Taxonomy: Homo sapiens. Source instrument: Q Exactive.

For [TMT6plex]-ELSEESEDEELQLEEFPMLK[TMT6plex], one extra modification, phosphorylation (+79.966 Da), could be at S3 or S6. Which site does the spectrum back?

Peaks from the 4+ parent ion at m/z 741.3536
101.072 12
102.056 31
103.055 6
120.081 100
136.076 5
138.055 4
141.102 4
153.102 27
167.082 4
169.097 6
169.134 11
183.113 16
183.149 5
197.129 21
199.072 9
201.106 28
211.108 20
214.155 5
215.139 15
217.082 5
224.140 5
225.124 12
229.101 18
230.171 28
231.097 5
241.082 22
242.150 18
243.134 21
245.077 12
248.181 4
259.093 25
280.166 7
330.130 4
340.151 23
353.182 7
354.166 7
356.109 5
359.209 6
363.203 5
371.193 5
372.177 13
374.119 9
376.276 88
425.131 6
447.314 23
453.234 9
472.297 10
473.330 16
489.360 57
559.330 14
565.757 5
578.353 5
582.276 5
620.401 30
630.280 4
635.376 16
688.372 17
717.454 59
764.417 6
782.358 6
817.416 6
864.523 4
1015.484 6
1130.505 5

S6 is the modified position, so the peptide reads [TMT6plex]-ELSEES[Phospho]EDEELQLEEFPMLK[TMT6plex]. Agreement with b3 at 559.330, b4 at 688.372 and b5 at 817.416 is found for S6 but not for S3.

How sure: almost certain, 99%
Fragment annotation: {"101.07": "Imm-Q", "102.06": "Imm-E", "120.08": "Imm-F", "199.07": "int SE-H2O", "201.11": "int PM-CO", "214.16": "int LQ-CO", "215.14": "int EL-CO", "217.08": "int SE", "225.12": "int EL-H2O", "229.10": "int PM", "230.17": "cleaved tag", "231.10": "int EE-CO", "241.08": "int EE-H2O", "242.15": "int LQ", "243.13": "int EL", "245.08": "int ED", "259.09": "int EE", "353.18": "int ELQ-H2O", "354.17": "int EEL-H2O", "356.11": "int EDE-H2O", "371.19": "int ELQ", "372.18": "int EEL", "374.12": "int EDE", "376.28": "y1", "472.30": "b2", "489.36": "y2", "559.33": "b3", "620.40": "y3", "688.37": "b4", "717.45": "y4", "817.42": "b5", "864.52": "y5", "1015.48": "b7-H3PO4", "1130.51": "b8-H3PO4"}